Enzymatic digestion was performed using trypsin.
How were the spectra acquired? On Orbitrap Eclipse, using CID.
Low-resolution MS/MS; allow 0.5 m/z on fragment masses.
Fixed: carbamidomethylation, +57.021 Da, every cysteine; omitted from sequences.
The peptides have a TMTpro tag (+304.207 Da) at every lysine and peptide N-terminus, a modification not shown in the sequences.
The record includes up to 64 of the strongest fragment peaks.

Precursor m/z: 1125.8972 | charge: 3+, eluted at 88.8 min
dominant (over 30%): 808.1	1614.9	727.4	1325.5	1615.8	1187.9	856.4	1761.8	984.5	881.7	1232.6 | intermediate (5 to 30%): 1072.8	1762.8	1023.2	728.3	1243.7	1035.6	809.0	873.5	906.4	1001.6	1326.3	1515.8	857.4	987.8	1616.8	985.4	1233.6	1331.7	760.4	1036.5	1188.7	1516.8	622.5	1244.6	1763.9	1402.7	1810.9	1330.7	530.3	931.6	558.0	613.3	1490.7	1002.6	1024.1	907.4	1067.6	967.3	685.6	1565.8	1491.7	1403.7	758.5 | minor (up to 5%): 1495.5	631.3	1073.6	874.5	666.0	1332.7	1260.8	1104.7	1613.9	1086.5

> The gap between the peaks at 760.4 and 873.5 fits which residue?
The residue matching the gap of 113.1 is leucine or isoleucine (L/I), residue mass 113.1.

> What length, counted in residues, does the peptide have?
26 residues in total.

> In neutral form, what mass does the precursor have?
The calculation (m/z − 1.00728) × 3 returns 3374.670 Da.

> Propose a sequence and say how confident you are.
EYYIQLESGQVPVYAVTFQEPENDPR (confident)

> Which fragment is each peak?
613.3 = y5-NH3 | 622.5 = b7^2 | 727.4 = y6 | 728.3 = y6 iso1 | 760.4 = b3 | 808.1 = b11^2 | 856.4 = y7 | 857.4 = y7 iso1 | 873.5 = b4 | 874.5 = b4 iso1 | 881.7 = y15^2 | 906.4 = b13^2 | 967.3 = y8-NH3 | 984.5 = y8 | 985.4 = y8 iso1 | 987.8 = b14^2 | 1001.6 = b5 | 1002.6 = b5 iso1 | 1023.2 = b15^2 | 1072.8 = b16^2 | 1187.9 = y21^2 or b18-H2O^2 | 1232.6 = y10 | 1233.6 = y10 iso1 | 1243.7 = b7 | 1244.6 = b7 iso1 | 1260.8 = b19^2 | 1325.5 = b20^2 | 1330.7 = b8 | 1331.7 = y11 | 1332.7 = y11 iso1 | 1402.7 = y12 | 1403.7 = y12 iso1 | 1495.5 = b23^2 | 1515.8 = b10 | 1516.8 = b10 iso1 | 1565.8 = y13 | 1614.9 = b11 | 1615.8 = b11 iso1 | 1761.8 = y15 | 1762.8 = y15 iso1 | 1810.9 = b13

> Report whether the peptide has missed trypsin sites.
None present.

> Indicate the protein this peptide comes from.
Protein ELYS (AHCTF1, Q8WYP5), residues 255 to 280.

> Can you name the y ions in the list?
y6, y7, y8, y10, y11, y12, y13 and y15.

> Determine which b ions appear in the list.
b3, b4, b5, b7, b8, b10, b11, b13, b14, b15, b16, b19, b20 and b23.